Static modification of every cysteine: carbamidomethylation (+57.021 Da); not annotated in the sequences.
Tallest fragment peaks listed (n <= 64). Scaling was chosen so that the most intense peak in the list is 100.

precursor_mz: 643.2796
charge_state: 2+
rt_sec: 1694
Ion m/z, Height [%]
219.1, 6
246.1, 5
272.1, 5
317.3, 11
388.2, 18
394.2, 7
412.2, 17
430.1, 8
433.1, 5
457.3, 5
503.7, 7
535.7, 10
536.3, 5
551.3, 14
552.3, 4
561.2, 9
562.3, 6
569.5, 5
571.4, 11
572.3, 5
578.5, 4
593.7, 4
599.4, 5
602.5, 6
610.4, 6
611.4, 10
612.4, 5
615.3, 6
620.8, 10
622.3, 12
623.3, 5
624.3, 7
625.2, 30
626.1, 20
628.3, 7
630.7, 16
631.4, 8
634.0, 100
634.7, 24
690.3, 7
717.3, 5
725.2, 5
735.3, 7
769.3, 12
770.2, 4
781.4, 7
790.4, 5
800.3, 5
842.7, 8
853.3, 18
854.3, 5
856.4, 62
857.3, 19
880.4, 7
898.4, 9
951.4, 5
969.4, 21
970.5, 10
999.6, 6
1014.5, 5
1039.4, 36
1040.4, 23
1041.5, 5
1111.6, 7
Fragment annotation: a2+ 219.1, y2+ 272.1, b4+ 433.1, y4+ 561.2, prec-H2O++ 634.0, y5+ 690.3, b6+ 725.2, y6+ 853.3, y6+ isotope 854.3, b8+ 1014.5, y8+ 1039.4, y8+ isotope 1040.4, b9+ 1111.6
Match: FVGEYECEPR (99%)
Mods: only the fixed ones
Calculated monoisotopic mass: 1284.5445 Da
Matched intensity: 31%
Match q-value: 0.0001
Protein's organism: Chlamydomonas reinhardtii
Precursor neutral mass: 1284.545 Da
Residues whose order the peaks leave open: F1-V2, G3-E4, C7-E8

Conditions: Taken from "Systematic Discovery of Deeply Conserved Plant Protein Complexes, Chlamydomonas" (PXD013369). Source organism: Chlamydomonas reinhardtii. Conditions of this sample: run type: fraction series; material: whole cells; fraction: 50. Protein cleavage by trypsin. Precursor fragmentation: CID. MS2 resolution: low (0.5 m/z tolerance).